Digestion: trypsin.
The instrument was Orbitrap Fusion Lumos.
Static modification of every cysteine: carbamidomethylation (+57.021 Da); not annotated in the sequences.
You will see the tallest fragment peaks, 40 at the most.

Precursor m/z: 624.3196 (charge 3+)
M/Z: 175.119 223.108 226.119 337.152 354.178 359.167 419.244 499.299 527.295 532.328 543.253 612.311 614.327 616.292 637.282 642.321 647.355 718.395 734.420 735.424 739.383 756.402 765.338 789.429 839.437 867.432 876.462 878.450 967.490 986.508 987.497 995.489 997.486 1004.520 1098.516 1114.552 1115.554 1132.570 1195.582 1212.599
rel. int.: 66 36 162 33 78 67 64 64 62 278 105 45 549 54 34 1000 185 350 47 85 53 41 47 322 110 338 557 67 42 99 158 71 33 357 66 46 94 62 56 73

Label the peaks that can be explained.
175.119: y1
226.119: int(PQ)
354.178: int(PQQ)
359.167: b3
419.244: y3
532.328: y4
543.253: b5
614.327: a6
642.321: b6
647.355: y5
718.395: y6
789.429: y7
839.437: a8
867.432: b8
876.462: y8
967.490: a9
986.508: y9-H2O
987.497: y9-NH3
995.489: b9
1004.520: y9
1115.554: y10-NH3
1132.570: y10
1212.599: y11-NH3

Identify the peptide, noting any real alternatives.
DSRPSVPQQSAADIMLR [near certain]

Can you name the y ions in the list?
y1, y3, y4, y5, y6, y7, y8, y9 and y10.

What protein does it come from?
Dynein intermediate chain 3, ciliary (g.16401, A0A1B6H019, Cuerna arida), residues 536 to 552.